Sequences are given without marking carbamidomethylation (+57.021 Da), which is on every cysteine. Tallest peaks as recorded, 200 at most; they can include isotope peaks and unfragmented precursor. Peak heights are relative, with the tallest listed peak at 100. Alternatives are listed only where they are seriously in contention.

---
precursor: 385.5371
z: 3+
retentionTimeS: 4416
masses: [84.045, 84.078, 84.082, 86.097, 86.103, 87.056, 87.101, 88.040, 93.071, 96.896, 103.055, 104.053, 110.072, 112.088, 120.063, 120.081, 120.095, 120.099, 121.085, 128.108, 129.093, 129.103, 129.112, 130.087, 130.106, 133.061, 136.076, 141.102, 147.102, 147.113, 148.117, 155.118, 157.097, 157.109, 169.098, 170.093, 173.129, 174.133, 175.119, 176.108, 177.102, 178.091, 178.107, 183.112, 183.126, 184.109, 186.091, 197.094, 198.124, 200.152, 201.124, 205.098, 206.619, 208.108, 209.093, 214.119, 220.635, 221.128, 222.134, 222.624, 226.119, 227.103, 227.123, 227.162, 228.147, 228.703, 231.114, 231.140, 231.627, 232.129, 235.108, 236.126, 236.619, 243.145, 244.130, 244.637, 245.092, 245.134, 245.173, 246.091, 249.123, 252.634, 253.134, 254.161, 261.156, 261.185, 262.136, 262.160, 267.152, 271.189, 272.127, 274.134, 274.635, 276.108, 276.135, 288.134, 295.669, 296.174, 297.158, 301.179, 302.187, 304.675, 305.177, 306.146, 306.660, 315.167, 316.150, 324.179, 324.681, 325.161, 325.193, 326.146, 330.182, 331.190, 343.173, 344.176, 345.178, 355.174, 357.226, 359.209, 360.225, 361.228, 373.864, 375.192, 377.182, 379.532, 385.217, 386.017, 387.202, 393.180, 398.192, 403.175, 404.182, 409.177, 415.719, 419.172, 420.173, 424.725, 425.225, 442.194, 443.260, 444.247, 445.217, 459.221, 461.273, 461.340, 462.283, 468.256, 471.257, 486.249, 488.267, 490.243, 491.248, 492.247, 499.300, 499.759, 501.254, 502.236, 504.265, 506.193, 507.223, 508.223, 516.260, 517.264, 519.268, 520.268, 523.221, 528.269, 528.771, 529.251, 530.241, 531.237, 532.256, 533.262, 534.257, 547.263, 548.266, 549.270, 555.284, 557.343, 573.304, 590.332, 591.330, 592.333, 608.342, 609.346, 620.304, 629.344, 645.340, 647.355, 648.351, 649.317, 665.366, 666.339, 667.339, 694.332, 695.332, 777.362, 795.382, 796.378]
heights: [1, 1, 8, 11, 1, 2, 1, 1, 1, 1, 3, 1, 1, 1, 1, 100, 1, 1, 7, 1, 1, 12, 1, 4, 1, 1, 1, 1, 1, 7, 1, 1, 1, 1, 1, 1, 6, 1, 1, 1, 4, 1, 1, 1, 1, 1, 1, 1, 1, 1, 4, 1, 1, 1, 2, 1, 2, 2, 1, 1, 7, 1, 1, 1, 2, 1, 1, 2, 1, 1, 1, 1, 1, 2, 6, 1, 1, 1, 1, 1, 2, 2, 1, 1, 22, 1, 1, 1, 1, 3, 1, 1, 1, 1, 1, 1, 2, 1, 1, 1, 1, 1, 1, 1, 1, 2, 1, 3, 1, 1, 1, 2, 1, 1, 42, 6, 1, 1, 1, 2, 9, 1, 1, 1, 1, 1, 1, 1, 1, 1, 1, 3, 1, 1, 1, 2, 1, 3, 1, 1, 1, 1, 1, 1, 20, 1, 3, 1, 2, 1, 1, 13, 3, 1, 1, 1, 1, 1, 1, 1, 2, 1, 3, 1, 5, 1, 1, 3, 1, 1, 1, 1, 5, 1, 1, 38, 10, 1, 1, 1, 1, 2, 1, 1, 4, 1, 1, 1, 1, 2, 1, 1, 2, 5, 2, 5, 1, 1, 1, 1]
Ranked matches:
- RADFGFTVNK: 0.99
Mods: none; Chemical formula: C52H79N15O15; Calculated mass: 1153.5880 Da; Precursor mass error: +1.3 ppm; Backbone bonds with an ion: 8 of 9; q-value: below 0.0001; Precursor neutral mass: 1153.589 Da; Order taken from the database: R1-A2
Fragment assignments: 84.08 K-NH3 immonium | 87.06 N immonium | 88.04 D immonium | 112.09 R-NH3 immonium | 120.08 F immonium | 121.09 F immonium+i | 129.10 y1-H2O | 129.11 a1 | 130.09 y1-NH3 | 130.11 y1-H2O+i | 147.11 y1 | 148.12 y1+i | 173.13 internal-TV-CO | 174.13 internal-TV-CO+i | 177.10 internal-FG-CO | 178.11 internal-FG-CO+i | 183.11 internal-TV-H2O | 200.15 a2 | 201.12 internal-TV | 205.10 internal-FG | 214.12 internal-VN | 221.13 internal-FT-CO | 222.62 y4-NH3²⁺ | 228.15 b2 | 231.11 internal-FT-H2O | 231.14 y4²⁺ | 236.62 b4-H2O²⁺ | 243.15 y2-H2O | 244.13 y2-NH3 | 245.13 y2-NH3+i | 249.12 internal-FT | 261.16 y2 | 262.16 y2+i | 274.13 b5²⁺ | 274.64 b5²⁺+i | 288.13 internal-GFT-H2O | 295.67 y5-H2O²⁺ | 296.17 y5-H2O²⁺+i | 297.16 internal-TVN-H2O | 304.68 y5²⁺ | 305.18 y5²⁺+i | 306.15 internal-GFT | 315.17 internal-TVN | 324.18 y6-H2O²⁺ | 324.68 y6-H2O²⁺+i | 325.16 b3-H2O | 326.15 b3-NH3 | 343.17 b3 | 344.18 b3+i | 345.18 b3+2i | 360.23 y3 | 361.23 y3+i | 379.53 prec-H2O³⁺ | 398.19 b7²⁺ | 443.26 y4-H2O | 444.25 y4-NH3 | 461.27 y4 | 490.24 b4 | 491.25 b4+i | 492.25 b4+2i | 519.27 a5 | 520.27 a5+i | 529.25 b5-H2O | 530.24 b5-NH3 | 547.26 b5 | 548.27 b5+i | 549.27 b5+2i | 590.33 y5-H2O | 591.33 y5-H2O+i | 592.33 y5-H2O+2i | 608.34 y5 | 609.35 y5+i | 647.36 y6-H2O | 665.37 y6 | 666.34 a6 | 667.34 a6+i | 694.33 b6 | 695.33 b6+i | 795.38 b7
Looks chimeric with: M[Oxidation]RDILNMDK/3 at m/z 384.52, with 393.18 y3 | 419.17 b3 | 507.22 y4 | 532.26 b4 | 645.34 b5

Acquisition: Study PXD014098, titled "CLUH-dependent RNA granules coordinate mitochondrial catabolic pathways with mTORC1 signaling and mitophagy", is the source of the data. Material from Mus musculus was analysed. The sample: material: primary hepatocytes; genotype: liver-specific Cluh knockout. Digestion of the proteins employed trypsin. Precursors were fragmented using HCD; instrument: Q Exactive.